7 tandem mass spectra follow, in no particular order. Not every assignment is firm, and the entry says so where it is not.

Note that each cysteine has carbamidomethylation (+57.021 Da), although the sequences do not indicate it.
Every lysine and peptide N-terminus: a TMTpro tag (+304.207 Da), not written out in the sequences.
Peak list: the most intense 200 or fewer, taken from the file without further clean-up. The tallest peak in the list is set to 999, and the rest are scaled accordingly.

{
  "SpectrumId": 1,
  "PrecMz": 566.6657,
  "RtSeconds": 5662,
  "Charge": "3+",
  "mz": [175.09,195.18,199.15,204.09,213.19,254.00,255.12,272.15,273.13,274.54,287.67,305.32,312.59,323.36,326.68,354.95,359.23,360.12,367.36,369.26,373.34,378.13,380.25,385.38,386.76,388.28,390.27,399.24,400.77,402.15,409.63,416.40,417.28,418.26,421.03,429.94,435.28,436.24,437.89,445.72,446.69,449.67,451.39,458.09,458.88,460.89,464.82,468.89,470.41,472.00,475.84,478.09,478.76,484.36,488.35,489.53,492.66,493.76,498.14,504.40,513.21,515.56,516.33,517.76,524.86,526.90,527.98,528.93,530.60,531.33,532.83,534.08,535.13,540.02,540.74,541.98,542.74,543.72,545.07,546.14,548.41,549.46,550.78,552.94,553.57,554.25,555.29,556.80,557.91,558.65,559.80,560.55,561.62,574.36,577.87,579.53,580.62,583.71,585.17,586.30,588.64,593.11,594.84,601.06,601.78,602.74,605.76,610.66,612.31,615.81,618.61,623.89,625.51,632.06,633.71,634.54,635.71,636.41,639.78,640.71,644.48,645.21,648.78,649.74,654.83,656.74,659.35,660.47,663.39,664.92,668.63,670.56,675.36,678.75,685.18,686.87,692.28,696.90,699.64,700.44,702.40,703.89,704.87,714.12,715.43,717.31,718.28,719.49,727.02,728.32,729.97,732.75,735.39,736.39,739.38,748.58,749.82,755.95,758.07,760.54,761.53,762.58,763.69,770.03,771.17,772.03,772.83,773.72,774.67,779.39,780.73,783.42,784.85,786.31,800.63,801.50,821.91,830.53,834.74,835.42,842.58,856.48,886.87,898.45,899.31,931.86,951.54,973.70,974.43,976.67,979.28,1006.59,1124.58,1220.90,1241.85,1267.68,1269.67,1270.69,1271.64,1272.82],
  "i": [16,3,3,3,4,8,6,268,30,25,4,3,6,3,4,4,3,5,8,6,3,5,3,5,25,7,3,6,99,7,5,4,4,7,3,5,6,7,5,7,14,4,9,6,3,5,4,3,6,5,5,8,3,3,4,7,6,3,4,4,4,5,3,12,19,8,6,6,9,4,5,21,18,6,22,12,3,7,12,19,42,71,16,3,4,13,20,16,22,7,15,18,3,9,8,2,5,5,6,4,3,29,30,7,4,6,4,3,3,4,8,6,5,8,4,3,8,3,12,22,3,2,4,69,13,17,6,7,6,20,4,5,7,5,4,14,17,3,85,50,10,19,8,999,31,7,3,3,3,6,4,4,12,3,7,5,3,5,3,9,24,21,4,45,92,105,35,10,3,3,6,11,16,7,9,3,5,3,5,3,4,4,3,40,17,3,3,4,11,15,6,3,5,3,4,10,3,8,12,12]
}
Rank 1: unknown

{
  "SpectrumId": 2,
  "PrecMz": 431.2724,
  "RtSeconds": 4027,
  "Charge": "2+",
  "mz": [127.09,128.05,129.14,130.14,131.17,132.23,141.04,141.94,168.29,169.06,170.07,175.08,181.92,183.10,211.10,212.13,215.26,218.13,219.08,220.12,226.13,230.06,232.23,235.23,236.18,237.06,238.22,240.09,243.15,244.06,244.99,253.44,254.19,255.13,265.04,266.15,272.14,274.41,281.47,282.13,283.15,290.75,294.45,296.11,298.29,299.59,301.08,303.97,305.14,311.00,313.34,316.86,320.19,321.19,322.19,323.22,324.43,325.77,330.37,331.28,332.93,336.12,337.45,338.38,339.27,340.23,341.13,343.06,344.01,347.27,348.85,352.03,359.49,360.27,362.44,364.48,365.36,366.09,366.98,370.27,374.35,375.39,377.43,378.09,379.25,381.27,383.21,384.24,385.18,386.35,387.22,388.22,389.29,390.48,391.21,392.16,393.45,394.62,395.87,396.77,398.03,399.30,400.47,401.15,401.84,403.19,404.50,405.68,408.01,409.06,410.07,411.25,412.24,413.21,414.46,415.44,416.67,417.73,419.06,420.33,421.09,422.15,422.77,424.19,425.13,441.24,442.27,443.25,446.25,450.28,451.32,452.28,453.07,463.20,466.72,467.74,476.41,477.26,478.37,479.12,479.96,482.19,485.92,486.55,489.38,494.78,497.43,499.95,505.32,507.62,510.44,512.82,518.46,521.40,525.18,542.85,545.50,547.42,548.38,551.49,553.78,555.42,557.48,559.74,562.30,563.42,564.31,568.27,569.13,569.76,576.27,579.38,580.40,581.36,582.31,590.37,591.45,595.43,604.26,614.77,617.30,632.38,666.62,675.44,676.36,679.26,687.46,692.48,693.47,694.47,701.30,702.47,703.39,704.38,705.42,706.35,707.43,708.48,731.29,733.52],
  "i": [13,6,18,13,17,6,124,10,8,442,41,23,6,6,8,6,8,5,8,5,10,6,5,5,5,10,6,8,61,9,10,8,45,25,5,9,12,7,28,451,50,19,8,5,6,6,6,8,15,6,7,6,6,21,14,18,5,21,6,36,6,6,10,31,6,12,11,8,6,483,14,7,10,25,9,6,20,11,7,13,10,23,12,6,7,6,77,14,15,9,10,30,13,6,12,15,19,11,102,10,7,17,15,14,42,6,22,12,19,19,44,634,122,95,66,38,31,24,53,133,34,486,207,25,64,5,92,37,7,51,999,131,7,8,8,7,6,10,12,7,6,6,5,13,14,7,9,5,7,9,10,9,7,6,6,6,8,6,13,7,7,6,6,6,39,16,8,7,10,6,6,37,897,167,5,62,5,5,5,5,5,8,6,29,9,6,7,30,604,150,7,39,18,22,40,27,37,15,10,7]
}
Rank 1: unidentified

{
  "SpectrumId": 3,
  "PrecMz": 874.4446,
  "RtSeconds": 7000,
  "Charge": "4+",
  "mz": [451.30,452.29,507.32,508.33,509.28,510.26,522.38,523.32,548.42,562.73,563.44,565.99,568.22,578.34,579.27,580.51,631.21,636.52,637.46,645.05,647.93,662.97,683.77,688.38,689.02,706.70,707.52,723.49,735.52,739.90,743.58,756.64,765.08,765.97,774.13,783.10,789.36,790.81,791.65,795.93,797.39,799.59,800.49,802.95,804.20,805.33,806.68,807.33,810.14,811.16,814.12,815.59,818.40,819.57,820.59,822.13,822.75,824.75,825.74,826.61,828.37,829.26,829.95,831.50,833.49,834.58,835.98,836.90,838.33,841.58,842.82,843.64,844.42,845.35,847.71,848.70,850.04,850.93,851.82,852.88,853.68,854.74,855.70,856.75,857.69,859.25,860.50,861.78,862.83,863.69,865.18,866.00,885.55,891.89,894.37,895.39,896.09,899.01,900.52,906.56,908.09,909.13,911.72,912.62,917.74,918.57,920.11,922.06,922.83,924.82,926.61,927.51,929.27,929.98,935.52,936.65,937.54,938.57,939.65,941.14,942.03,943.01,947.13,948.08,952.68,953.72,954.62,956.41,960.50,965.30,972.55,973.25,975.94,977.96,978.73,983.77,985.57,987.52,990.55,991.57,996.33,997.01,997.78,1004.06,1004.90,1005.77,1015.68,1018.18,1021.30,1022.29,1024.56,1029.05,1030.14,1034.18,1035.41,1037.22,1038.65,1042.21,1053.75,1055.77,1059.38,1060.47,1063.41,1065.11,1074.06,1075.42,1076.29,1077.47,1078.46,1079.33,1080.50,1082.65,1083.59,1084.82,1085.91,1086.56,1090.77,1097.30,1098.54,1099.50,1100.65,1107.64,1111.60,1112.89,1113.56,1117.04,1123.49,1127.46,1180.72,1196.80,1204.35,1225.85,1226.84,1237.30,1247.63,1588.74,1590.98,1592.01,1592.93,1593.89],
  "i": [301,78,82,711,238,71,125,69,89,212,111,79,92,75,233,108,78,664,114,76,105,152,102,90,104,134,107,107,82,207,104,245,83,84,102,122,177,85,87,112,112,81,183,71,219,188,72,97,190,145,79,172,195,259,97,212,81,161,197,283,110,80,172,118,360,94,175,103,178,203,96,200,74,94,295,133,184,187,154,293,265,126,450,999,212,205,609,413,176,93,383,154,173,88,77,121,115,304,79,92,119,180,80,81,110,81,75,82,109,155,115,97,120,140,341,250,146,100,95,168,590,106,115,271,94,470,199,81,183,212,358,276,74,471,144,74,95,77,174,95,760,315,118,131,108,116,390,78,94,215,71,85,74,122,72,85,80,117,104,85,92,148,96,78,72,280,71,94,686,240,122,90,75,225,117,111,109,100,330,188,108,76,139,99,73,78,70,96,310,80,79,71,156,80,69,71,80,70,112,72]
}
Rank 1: none found

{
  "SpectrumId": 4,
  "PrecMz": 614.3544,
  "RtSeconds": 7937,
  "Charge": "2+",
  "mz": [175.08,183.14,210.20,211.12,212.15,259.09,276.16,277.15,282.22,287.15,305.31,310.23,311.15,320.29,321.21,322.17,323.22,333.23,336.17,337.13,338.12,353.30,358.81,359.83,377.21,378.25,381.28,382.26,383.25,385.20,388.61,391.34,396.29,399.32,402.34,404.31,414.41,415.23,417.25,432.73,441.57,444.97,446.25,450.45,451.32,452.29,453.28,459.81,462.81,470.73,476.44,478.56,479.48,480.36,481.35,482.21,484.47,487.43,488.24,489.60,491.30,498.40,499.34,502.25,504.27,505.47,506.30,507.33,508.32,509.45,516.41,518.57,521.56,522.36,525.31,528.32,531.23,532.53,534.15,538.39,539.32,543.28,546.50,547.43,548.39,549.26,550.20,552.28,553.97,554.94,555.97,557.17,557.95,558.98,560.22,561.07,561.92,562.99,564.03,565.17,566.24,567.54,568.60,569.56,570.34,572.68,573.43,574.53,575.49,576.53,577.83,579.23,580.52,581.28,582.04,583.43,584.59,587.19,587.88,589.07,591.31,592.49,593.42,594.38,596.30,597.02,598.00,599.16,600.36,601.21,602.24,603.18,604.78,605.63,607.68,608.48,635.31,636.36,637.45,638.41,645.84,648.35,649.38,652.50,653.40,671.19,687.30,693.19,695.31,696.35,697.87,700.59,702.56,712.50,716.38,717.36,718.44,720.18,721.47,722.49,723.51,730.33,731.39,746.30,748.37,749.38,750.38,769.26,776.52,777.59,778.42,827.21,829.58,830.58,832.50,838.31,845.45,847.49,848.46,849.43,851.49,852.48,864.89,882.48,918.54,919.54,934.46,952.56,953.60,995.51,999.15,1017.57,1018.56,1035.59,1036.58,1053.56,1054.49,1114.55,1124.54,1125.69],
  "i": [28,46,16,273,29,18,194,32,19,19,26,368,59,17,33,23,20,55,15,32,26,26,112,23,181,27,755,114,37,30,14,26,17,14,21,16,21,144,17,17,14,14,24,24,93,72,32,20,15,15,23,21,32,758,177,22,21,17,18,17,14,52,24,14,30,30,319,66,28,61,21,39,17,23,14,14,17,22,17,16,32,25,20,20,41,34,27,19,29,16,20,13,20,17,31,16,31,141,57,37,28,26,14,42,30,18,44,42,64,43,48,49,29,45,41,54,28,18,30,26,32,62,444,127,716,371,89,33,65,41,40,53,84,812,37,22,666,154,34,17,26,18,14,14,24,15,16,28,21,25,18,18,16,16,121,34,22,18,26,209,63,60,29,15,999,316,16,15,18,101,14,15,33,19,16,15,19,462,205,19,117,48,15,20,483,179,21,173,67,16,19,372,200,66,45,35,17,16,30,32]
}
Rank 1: unidentified

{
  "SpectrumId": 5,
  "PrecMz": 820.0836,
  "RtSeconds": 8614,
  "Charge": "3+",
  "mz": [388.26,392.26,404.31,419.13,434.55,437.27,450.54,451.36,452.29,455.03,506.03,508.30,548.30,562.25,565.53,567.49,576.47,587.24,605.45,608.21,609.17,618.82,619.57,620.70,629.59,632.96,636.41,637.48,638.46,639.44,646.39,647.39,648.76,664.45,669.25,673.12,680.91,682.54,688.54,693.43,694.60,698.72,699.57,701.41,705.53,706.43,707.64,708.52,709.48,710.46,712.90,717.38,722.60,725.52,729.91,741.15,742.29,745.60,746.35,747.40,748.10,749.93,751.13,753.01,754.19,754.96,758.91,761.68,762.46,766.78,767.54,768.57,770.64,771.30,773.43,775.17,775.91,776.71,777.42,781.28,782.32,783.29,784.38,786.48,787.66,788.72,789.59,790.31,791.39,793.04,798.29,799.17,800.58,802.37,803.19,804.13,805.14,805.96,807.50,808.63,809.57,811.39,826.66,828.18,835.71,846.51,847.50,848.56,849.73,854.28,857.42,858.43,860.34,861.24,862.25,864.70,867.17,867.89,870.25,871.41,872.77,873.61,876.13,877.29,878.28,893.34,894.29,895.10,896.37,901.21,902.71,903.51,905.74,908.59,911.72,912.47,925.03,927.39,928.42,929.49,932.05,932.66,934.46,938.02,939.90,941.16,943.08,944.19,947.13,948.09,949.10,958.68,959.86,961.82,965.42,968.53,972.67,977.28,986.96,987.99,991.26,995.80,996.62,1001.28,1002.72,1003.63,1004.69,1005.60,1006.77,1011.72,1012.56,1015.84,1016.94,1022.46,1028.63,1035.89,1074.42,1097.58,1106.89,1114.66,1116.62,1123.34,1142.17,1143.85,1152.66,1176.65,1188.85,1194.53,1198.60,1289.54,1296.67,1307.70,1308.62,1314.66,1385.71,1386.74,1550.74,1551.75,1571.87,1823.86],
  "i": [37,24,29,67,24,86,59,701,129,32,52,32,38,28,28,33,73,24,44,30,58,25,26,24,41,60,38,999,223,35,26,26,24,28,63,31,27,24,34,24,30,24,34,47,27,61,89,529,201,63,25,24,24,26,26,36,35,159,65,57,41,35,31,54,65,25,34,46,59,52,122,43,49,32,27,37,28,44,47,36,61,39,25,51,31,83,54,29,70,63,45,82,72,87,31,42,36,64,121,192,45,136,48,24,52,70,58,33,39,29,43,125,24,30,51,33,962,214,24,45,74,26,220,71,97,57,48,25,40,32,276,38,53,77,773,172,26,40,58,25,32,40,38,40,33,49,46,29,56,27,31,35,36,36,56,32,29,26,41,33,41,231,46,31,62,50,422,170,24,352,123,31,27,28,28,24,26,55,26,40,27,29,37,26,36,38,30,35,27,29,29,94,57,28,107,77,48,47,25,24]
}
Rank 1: unknown

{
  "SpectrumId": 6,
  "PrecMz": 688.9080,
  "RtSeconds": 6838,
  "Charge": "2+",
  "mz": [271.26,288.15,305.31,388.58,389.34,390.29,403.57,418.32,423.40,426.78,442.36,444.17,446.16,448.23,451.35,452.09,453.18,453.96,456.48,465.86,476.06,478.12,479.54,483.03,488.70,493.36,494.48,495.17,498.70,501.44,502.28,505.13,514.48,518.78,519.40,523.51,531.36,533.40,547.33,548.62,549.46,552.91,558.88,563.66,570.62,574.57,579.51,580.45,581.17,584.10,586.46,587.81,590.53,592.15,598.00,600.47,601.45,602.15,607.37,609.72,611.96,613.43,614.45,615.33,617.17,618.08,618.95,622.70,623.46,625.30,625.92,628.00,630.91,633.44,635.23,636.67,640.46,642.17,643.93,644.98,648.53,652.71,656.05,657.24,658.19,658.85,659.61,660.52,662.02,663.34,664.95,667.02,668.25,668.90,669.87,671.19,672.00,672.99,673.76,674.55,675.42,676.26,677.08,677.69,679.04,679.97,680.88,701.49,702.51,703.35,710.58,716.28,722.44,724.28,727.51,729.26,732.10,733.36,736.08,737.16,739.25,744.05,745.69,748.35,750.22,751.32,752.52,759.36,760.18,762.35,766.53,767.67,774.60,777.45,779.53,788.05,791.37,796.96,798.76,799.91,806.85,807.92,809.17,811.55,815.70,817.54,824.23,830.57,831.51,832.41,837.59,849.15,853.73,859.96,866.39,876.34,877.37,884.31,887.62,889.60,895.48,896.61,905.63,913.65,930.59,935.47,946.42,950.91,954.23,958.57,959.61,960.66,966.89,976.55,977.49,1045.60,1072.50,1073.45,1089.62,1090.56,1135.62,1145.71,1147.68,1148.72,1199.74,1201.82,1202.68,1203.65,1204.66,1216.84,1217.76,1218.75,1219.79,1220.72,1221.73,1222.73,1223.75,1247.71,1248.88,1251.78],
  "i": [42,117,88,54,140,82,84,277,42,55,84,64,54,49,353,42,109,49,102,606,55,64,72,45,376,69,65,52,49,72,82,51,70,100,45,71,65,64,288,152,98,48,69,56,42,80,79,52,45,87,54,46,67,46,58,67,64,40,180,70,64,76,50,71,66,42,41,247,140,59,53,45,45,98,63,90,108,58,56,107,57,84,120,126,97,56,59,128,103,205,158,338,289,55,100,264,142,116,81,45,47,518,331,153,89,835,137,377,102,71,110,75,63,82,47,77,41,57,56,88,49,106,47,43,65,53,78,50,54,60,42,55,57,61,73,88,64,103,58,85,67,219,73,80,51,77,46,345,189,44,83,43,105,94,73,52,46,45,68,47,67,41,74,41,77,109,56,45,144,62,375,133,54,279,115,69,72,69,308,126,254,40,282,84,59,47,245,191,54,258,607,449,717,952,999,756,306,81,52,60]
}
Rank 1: LEETQALLR [strong, 85%]
Modified residues: only the fixed ones; Cleavages seen: 7 of 8
Ion assignments:
288.15: y2
600.47: y5
701.49: y6
830.57: y7
959.61: y8
418.32: b1
547.33: b2
676.26: b3
777.45: b4
976.55: b6
1089.62: b7
1202.68: b8
958.57: b6-18
519.40: a2
679.97: prec-18^2
702.51: y6 M+1
831.51: y7 M+1
960.66: y8 M+1
977.49: b6 M+1
1090.56: b7 M+1
1203.65: b8 M+1

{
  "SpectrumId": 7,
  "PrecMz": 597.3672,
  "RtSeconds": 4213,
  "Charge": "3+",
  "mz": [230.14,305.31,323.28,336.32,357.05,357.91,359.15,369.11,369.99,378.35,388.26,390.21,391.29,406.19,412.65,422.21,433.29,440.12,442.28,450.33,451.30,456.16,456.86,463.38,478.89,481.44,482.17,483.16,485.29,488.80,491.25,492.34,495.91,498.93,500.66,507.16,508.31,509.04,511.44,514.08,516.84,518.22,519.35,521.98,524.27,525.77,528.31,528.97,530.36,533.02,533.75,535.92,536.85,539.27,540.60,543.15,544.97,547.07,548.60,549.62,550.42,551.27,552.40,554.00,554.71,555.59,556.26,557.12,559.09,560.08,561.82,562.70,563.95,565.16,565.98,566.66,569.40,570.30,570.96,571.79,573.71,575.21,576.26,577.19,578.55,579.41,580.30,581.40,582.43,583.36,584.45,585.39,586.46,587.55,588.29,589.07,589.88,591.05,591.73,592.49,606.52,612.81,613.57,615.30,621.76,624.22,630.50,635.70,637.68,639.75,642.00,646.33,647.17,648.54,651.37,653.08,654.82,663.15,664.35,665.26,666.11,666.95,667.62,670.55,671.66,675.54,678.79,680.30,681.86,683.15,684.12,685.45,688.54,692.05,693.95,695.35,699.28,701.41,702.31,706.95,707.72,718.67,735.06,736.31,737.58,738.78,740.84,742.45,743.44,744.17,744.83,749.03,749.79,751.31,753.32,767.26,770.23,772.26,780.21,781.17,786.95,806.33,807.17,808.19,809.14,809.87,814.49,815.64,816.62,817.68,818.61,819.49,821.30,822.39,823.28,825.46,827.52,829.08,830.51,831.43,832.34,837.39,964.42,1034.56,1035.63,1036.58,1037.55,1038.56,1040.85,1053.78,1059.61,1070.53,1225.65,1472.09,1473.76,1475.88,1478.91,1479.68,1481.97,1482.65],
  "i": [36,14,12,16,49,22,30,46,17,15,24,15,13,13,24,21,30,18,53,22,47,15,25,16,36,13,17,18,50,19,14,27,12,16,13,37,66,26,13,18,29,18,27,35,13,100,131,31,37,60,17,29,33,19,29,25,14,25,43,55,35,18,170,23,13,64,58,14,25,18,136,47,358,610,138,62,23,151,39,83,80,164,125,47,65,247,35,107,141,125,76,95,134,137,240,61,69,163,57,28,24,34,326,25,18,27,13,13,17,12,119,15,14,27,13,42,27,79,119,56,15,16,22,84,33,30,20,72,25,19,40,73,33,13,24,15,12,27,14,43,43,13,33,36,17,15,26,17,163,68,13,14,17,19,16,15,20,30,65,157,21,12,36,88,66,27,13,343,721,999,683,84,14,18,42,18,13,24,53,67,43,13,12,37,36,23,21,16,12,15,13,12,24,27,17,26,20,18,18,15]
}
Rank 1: KSSGSAVGGK [strong, 85%]
Modified residues: only the fixed ones; Cleavages seen: 5 of 9
Ion assignments:
451.30: y1
508.31: y2
565.16: y3
664.35: y4
528.31: b5^2
563.95: b6^2
1225.65: b7
613.57: b7^2
642.00: b8^2
670.55: b9^2
565.98: y3 M+1
665.26: y4 M+1

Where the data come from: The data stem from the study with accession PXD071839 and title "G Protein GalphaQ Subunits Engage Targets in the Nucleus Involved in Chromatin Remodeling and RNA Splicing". Organism: Homo sapiens. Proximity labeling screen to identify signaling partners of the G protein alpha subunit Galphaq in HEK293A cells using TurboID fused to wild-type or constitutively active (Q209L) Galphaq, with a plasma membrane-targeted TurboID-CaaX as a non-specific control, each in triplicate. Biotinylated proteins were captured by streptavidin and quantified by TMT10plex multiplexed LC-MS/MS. The sample: strain: HEK293A; material: cells; extract: streptavidin pulldown of biotinylated proteins; multiplexed conditions: Galphaq(Q209L)-TurboID, Galphaq(wild type)-TurboID, TurboID-CaaX control. The digest was prepared with trypsin. MS/MS on Orbitrap Fusion, fragmentation by CID. Fragment m/z values are accurate only to about 0.5.